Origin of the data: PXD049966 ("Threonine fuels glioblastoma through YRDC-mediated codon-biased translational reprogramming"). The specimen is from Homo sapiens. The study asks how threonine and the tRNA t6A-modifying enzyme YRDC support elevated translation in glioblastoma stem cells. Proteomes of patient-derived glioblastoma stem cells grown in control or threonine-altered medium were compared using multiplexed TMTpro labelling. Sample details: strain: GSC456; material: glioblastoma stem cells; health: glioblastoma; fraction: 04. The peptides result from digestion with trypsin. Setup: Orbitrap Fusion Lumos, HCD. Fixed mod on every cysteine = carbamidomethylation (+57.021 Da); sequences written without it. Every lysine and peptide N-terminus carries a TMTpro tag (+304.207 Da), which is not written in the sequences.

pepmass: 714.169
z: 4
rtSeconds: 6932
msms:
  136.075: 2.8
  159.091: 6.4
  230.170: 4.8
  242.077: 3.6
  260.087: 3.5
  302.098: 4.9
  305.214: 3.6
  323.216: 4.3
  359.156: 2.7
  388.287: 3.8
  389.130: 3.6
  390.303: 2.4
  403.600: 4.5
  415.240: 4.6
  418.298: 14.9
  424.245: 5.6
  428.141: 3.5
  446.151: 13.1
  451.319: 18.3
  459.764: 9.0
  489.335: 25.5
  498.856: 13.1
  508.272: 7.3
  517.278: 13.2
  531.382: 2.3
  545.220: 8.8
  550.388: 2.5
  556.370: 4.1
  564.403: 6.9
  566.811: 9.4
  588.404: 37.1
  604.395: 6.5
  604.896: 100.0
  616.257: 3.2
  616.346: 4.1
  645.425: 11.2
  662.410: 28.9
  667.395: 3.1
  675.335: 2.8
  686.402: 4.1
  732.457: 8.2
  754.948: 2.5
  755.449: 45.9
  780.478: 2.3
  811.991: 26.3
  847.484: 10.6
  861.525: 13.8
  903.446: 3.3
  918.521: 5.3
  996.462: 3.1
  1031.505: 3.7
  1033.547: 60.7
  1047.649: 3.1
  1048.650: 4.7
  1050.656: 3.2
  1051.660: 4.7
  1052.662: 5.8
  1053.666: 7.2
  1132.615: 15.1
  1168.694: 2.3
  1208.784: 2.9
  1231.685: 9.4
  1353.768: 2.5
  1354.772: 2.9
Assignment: IAVGSDADVVIWDPDKLK, 99%
Modifications: only the fixed ones; Calculated mass: 2852.6469 Da; Cleavages seen: 17 of 17; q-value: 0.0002; Observed mass: 2852.647 Da; Order taken from the database: none
Annotated peaks: 159.091 [immonium W], 242.077 [internal-GSD-H2O], 260.087 [internal-GSD], 302.098 [internal-DAD], 305.214 [cleaved tag], 359.156 [internal-VGSD], 389.130 [internal-SDAD], 390.303 [a1], 403.600 [y5^3], 418.298 [b1], 451.319 [y1], 489.335 [b2], 498.856 [y3^2], 556.370 [y4^2], 564.403 [y2], 588.404 [b3], 604.896 [y5^2], 645.425 [b4], 662.410 [y6^2], 732.457 [b5], 755.449 [y7^2], 811.991 [y8^2], 847.484 [b6], 861.525 [y9^2], 918.521 [b7], 1033.547 [b8], 1132.615 [b9], 1208.784 [y5], 1231.685 [b10]